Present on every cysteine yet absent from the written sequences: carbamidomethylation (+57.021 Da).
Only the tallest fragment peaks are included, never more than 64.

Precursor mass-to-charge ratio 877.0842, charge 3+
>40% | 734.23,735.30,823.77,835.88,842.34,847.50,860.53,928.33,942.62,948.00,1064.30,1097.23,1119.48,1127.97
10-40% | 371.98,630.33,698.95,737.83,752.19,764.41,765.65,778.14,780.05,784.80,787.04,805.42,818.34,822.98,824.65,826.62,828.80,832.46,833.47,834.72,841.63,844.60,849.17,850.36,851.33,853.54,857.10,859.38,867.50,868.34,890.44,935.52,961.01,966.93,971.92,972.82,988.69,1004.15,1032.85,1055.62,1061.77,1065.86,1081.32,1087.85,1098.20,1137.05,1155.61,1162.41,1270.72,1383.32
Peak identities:
734.23 y6
833.47 y7 +V
928.33 y17^2+
971.92 y18^2+ +S
948.00 b18^2+
1097.23 b21^2+ +GQL
853.54 b8-NH3
737.83 b14-H2O^2+
Call: LMLQSISPSDAGEYTAMVGQLECK as its M+1 isotope - 60%

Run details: Cleavage enzyme: trypsin. Acquired with CID fragmentation. Fragments were measured at unit resolution, so match them within 0.5 m/z.